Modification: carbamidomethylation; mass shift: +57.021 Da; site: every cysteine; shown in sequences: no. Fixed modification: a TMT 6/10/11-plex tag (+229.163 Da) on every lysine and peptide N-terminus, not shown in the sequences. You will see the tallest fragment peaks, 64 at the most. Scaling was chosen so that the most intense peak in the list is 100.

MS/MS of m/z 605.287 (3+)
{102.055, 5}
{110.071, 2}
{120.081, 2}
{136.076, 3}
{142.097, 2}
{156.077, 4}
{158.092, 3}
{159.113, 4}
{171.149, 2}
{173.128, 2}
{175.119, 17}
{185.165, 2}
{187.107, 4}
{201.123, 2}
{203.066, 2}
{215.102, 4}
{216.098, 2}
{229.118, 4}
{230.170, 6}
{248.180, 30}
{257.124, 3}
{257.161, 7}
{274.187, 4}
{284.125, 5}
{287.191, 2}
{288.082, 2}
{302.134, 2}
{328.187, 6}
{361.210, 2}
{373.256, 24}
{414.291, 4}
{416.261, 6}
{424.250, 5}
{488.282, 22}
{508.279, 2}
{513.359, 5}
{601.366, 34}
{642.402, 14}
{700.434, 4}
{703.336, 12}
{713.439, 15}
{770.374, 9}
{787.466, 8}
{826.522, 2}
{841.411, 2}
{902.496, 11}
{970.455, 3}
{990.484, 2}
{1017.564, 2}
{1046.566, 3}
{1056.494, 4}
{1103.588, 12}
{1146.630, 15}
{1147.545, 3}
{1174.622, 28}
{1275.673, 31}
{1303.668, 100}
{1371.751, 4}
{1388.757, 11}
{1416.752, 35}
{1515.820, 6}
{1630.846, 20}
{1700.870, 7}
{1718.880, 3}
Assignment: MFFDAELSQMQTH
Probability correct: 85%
Mods: only the fixed ones
Backbone bonds with an ion: 7 of 12
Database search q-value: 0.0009
Protein match: Keratin, type II cytoskeletal 5 (KRT5, P13647)
Position in protein: 305-317
Organism: Homo sapiens
Peptide ends: one end was not made by the enzyme
Order taken from the database: F3-D4, L7-Q11
Fragment ions:
- E immonium, 102.055
- H immonium, 110.071
- F immonium, 120.081
- y1, 156.077
- cleaved tag, 230.170
- y2, 257.124
- b1, 361.210
- b2, 508.279
- b4, 770.374
- b5, 841.411
- b6, 970.455

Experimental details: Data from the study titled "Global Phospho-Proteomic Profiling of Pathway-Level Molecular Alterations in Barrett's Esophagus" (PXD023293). The specimen is from Homo sapiens. Enzyme: trypsin. Acquisition instrument: Q Exactive HF-X. Peaks come from MaxQuant's processed lists, in which most multiply charged fragments are given as 1+.